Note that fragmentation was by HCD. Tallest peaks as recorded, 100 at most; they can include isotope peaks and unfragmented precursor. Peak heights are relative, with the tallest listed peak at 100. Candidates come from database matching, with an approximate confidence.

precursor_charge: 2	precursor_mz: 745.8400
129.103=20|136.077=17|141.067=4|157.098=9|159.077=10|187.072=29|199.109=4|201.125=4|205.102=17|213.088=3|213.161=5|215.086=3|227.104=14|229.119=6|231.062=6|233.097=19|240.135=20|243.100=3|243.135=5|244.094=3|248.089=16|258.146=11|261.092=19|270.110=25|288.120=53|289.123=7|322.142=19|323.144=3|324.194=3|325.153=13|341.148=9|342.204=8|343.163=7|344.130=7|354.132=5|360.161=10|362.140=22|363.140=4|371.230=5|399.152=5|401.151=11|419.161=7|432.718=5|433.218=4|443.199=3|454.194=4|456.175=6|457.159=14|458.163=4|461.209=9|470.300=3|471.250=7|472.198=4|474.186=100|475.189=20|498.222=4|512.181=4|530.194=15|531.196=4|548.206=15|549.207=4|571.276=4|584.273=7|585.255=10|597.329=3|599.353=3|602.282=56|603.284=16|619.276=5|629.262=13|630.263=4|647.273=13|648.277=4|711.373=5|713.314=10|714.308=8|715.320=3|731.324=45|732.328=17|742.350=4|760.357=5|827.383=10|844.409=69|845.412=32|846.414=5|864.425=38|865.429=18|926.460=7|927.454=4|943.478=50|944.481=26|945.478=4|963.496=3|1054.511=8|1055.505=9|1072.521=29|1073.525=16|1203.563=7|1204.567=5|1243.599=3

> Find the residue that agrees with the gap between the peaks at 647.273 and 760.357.
Gap: 113.084 | Match: leucine or isoleucine (L/I) | Residue mass: 113.084

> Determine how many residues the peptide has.
Length: 13 residues.

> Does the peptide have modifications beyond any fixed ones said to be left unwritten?
No.

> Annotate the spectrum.
474.186 [y4]; 844.409 [y7]; 602.282 [y5]; 288.120 [b3]; 943.478 [y8]; 731.324 [y6]; 845.412 [y7 13C]; 1072.521 [y9]; 187.072 [b2]; 944.481 [y8 13C]; 270.110 [b3-H2O]; 362.140 [internal ETM]; 475.189 [y4 13C]; 240.135 [internal EK-H2O]; 261.092 [internal ME]; 233.097 [internal TM]; 732.328 [y6 13C]; 205.102 [internal TM-CO]; 1073.525 [y9 13C]; 248.089 [y2]; 603.284 [y5 13C]; 530.194 [b5-H2O]; 548.206 [b5]; 457.159 [y4-NH3]; 227.104 [internal PE]; 647.273 [b6]; 629.262 [b6-H2O]; 258.146 [internal EK]; 401.151 [b4-H2O]; 159.077 [a2]; 360.161 [internal MEV]; 713.314 [y6-H2O]; 827.383 [y7-NH3]; 585.255 [y5-NH3]; 461.209 [internal TMEV]; 341.148 [internal PEN]; 342.204 [internal EVI]; 1054.511 [y9-H2O]; 419.161 [b4]; 1203.563 [y10]; 289.123 [b3 13C]; 926.460 [y8-NH3]; 471.250 [internal EVIE]; 584.273 [y5-H2O]; 344.130 [internal ETM-H2O]; 229.119 [internal EV]; 231.062 [y2-NH3]; 456.175 [y4-H2O]; 371.230 [internal IEK]; 243.135 [internal IE]; 213.161 [internal VI]; 1204.567 [y10 13C]; 619.276 [a6]; 760.357 [b7]; 846.414 [y7 13C2]; 648.277 [b6 13C]; 199.109 [internal PE-CO]; 945.478 [y8 13C2]; 630.263 [b6-H2O 13C]; 363.140 [internal ETM 13C]; 549.207 [b5 13C]; 531.196 [b5-H2O 13C]; 742.350 [b7-H2O]; 458.163 [y4-NH3 13C]; 201.125 [internal EV-CO]; 244.094 [internal EN]; 215.086 [internal TM-H2O]; 1243.599 [b11]; 470.300 [internal VIEK]; 324.194 [internal EVI-H2O]

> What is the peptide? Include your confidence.
GETMEVIEKPEND
Match confidence: 99%

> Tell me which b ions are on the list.
b2, b3, b4, b5, b6, b7 and b11.

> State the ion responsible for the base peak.
m/z 474.186 is assigned as y4, that is, the last 4 residues (PEND), charge 1+.

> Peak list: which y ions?
y2, y4, y5, y6, y7, y8, y9 and y10.

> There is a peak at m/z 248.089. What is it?
m/z 248.089, ion y2, the last 2 residues (ND), charge 1+.